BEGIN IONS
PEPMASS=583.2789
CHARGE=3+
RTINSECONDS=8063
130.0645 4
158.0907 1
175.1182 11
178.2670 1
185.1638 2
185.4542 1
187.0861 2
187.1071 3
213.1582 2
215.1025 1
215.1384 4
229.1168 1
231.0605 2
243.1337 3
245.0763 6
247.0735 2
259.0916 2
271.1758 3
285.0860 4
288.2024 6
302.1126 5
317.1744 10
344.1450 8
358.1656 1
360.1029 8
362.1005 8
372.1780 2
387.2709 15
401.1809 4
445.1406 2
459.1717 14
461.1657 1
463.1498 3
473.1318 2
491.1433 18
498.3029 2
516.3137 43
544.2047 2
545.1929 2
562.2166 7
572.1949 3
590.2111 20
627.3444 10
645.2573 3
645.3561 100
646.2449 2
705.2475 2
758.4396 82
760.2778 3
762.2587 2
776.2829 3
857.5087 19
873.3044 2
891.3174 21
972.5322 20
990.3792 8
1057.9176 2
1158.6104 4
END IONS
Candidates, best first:
- MDDEVWDVLEEVIR (0.99)
Chemical formula: C76H118N18O27S
Calculated monoisotopic mass: 1746.8135 Da
Precursor mass error: +0.8 ppm
Backbone bonds with an ion: 12 of 13
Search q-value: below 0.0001
Neutral mass: 1746.815 Da
Stretches of unproven order: M1-D2
Peak labels: 645.3561 (y5), 758.4396 (y6), 516.3137 (y4), 891.3174 (b7), 972.5322 (y8), 590.2111 (b5), 857.5087 (y7), 491.1433 (b4), 387.2709 (y3), 459.1717 (int DDEV), 175.1182 (y1), 627.3444 (y5-H2O), 362.1005 (b3), 344.1450 (int DEV), 360.1029 (int DDE), 990.3792 (b8), 562.2166 (a5), 288.2024 (y2), 245.0763 (int DE), 302.1126 (int WD), 1158.6104 (y9), 401.1809 (int VWD), 215.1384 (int LE-CO), 271.1758 (y2-NH3), 463.1498 (a4), 572.1949 (b5-H2O), 243.1337 (int LE), 776.2829 (b6), 187.1071 (int DV-CO), 498.3029 (y4-H2O), 247.0735 (b2), 372.1780 (int LEE), 185.1638 (int VL-CO), 873.3044 (b7-H2O), 473.1318 (b4-H2O), 213.1582 (int VL), 231.0605 (int DD), 259.0916 (int EE), 229.1168 (int EV), 158.0907 (y1-NH3), 215.1025 (int DV)

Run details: Organism of origin: Staphylococcus aureus. 100 µg protein reduced (DTT), alkylated (iodoacetamide), trypsin digested, C18 cleaned; 500 ng on 50 cm PepMap C18 nanoLC, 155 min gradient; Orbitrap Fusion Lumos DDA, HCD, MS1 120k, MS2 30k. Proteolytic enzyme: trypsin. Mass spectrometer: Orbitrap Fusion Lumos.